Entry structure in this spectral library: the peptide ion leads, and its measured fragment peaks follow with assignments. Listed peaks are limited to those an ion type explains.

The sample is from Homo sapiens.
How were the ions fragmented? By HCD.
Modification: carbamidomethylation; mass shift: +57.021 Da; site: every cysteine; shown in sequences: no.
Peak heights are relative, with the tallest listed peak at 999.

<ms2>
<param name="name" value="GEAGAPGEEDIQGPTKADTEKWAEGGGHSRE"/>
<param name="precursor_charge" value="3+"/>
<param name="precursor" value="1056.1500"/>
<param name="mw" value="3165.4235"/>
<mz_array>110.071 129.066 130.049 155.081 159.091 187.071 200.102 258.107 284.124 315.128 358.171 368.155 386.165 413.167 528.191 607.288 699.320 722.328 815.366 828.358 879.400 899.396 978.457 1006.972 1050.482 1062.483 1071.001 1085.476 1127.539 1185.062 1249.585 1342.604 1382.132 1382.637 1391.134 1443.653</mz_array>
<intensity_array>40 49 123 102 139 182 46 231 195 142 164 111 149 54 156 49 235 47 43 121 42 167 88 185 45 172 52 189 146 103 42 91 62 134 999 60</intensity_array>
<annotation>"imm(H)" "int. AG" "y1-H2O+" "int. PG" "imm(W)" "b2+" "int. AGA" "b3+" "int. PGE" "b4+" "a5+" "b5-H2O+" "b5+" "int. PGEE" "int. PGEED" "y11++" "y7+" "y13++" "y15++" "y8+" "y16++" "y9+" "y18++" "y19++" "prec-NH3+++" "y20-NH3++" "y20++" "y10+" "y21++" "y22++" "y23++" "y12+" "y26-H2O++" "y26-NH3++" "y26++" "y13+"</annotation>
</ms2>
Match probability: 99%

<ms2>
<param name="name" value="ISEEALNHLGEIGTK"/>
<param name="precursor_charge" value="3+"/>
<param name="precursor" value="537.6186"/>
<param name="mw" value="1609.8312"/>
<mz_array>110.072 129.103 130.087 147.113 173.129 183.113 189.087 199.072 201.087 201.124 217.083 228.135 248.161 259.092 299.172 305.182 330.130 346.124 417.164 418.267 427.740 512.233 576.823 604.333 632.337 641.347 696.858 697.361 705.869 717.418 740.370 749.386 854.479 951.478 968.519</mz_array>
<intensity_array>207 659 371 314 915 314 282 114 216 448 496 97 279 93 120 729 94 281 253 732 109 102 373 999 287 122 205 223 117 799 92 851 737 126 598</intensity_array>
<annotation>"imm(H)" "y1-H2O+" "y1-NH3+" "y1+" "a2+" "b2-H2O+" "int. SE-CO" "int. SE-H2O" "int. EA" "b2+" "int. SE" "int. LN" "y2+" "int. EE" "int. ALN" "y3+" "int. EEA" "int. SEE" "int. SEEA" "y4+" "y8++" "b5-H2O+" "y11++" "y6+" "y12-H2O++" "y12++" "y13-H2O++" "y13-NH3++" "y13++" "y7+" "y14-H2O++" "y14++" "y8+" "y9-NH3+" "y9+"</annotation>
</ms2>
Match probability: 99%

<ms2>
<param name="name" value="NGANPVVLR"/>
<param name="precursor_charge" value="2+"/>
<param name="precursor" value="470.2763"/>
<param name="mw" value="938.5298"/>
<mz_array>144.078 169.135 172.073 175.120 197.130 215.117 226.084 243.111 288.206 292.202 296.197 349.223 357.155 387.276 486.345 583.397 680.415 697.442 768.476 825.506</mz_array>
<intensity_array>32 22 306 151 26 34 90 284 65 114 24 31 38 97 105 999 24 525 210 79</intensity_array>
<annotation>"a2+" "int. PV-CO" "b2+" "y1+" "int. PV" "a3+" "b3-NH3+" "b3+" "y2+" "y5++" "int. PVV" "y6++" "b4+" "y3+" "y4+" "y5+" "y6-NH3+" "y6+" "y7+" "y8+"</annotation>
</ms2>
Match probability: 99%

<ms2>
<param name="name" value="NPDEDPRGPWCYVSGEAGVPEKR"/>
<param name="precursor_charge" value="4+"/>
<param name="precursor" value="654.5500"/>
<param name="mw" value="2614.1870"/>
<mz_array>133.043 136.076 145.061 159.092 175.119 184.108 185.091 187.071 195.076 212.102 213.087 227.102 265.158 274.103 303.213 310.103 342.129 378.721 432.257 457.155 515.269 529.309 554.171 564.804 571.199 594.316 628.377 662.770 682.343 685.397 726.350 744.301 754.346 756.437 793.837 885.484 942.500 1029.533</mz_array>
<intensity_array>147 787 78 60 214 71 51 83 128 100 106 49 353 96 282 73 49 96 55 242 160 999 49 53 141 66 51 87 166 360 52 52 67 235 48 57 138 293</intensity_array>
<annotation>"imm(C(cam))" "imm(Y)" "int. SG" "imm(W)" "y1+" "a2+" "int. PD-CO" "int. GE" "b2-NH3+" "b2+" "int. PD" "int. PE" "y4++" "int. SGE" "y2+" "b3-NH3+" "int. PDE" "y7++" "y3+" "int. PDED" "y10++" "y4+" "b5-NH3+" "y11++" "b5+" "int. PRGPW" "y5+" "b11++" "y18+++" "y6+" "y13++" "b12++" "int. PRGPWC" "y7+" "b13++" "y8+" "y9+" "y10+"</annotation>
</ms2>
Match probability: 90%

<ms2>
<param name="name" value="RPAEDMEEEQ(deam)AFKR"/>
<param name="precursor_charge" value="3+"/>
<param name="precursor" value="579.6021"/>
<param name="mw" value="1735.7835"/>
<mz_array>120.081 157.109 175.119 231.099 241.082 259.092 261.163 285.139 303.214 325.685 381.200 390.207 415.180 445.725 450.283 454.240 454.727 479.704 519.253 521.320 544.220 569.269 573.600 584.770 608.742 650.362 700.308 761.392 779.404 790.846 801.357 829.349 890.436 908.447 958.393 1019.479 1037.492 1087.444 1216.484</mz_array>
<intensity_array>156 85 385 65 151 217 142 43 88 135 159 143 157 143 309 109 150 112 77 608 119 999 365 62 79 624 621 97 572 80 36 636 122 459 387 75 133 215 38</intensity_array>
<annotation>"imm(F)" "y1-H2O+" "y1+" "int. EE-CO" "int. EE-H2O" "int. EE" "y4++" "b5++" "y2+" "y5++" "y6-H2O++" "y6++" "b7++" "y7-H2O++" "y3+" "b4+" "y7++" "b8++" "y8++" "y4+" "b9++" "b5+" "prec-H2O+++" "y9++" "b10++" "y5+" "b6+" "y6-H2O+" "y6+" "y13++" "a7+" "b7+" "y7-H2O+" "y7+" "b8+" "y8-H2O+" "y8+" "b9+" "b10+"</annotation>
</ms2>
Match probability: 99%

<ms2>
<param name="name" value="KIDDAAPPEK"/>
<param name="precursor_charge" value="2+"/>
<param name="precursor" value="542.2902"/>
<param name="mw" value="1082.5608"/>
<mz_array>129.103 130.088 147.114 214.192 242.189 357.219 373.138 373.211 452.254 470.265 533.282 533.779 612.340 614.322 727.363 842.397 937.478 955.480</mz_array>
<intensity_array>713 108 207 48 41 50 73 243 96 999 66 251 157 294 101 775 85 412</intensity_array>
<annotation>"y1-H2O+" "y1-NH3+" "y1+" "a2+" "b2+" "b3+" "int. DDAA" "y3+" "y4-H2O+" "y4+" "prec-H2O++" "prec-NH3++" "y6+" "b6+" "y7+" "y8+" "b9+" "y9+"</annotation>
</ms2>
Match probability: 99%